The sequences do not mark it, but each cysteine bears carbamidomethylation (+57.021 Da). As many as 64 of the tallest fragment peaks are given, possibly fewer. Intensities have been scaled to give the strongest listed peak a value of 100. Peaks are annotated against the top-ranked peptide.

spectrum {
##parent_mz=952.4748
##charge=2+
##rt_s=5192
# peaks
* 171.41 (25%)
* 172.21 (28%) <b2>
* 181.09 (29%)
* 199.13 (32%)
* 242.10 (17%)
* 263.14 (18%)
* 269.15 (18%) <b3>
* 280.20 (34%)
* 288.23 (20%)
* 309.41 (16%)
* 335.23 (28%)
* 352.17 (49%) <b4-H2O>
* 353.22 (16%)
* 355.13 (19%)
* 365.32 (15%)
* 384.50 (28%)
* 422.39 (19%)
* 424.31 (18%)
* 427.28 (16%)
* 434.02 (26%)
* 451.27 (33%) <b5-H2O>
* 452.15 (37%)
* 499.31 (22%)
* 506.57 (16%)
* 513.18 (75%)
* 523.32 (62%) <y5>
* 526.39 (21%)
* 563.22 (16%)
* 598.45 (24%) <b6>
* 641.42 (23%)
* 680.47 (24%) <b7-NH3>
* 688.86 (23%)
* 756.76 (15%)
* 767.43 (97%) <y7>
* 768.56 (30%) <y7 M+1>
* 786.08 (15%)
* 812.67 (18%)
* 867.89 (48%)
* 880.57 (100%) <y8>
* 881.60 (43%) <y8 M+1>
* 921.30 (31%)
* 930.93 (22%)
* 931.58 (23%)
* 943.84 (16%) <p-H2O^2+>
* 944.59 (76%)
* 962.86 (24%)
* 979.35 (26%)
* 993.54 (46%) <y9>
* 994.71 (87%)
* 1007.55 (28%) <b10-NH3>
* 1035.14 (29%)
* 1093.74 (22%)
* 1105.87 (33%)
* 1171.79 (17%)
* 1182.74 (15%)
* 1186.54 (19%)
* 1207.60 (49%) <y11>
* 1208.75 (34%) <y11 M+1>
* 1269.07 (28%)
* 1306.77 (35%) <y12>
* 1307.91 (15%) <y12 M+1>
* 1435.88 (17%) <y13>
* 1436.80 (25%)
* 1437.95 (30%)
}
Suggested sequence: GNPTVEVDVLLEDGSFGR
P(correct): 0.99
Chemical formula: C82H130N22O30 | Explained intensity: 38% | Cleavages seen: 9 of 17 | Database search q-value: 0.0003 | From protein: Enolase (eno, A9W6G9) | Location: 17-34 | Organism: Methylorubrum extorquens | Order not fixed by the main ion series: G1-N2, T4-V5, D8-V9, E12-D13, G14-R18

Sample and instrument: The sample comes from Methylorubrum extorquens PA1. The digest was prepared with trypsin. These are HCD spectra acquired on Orbitrap Fusion. Fragment m/z values are accurate only to about 0.5.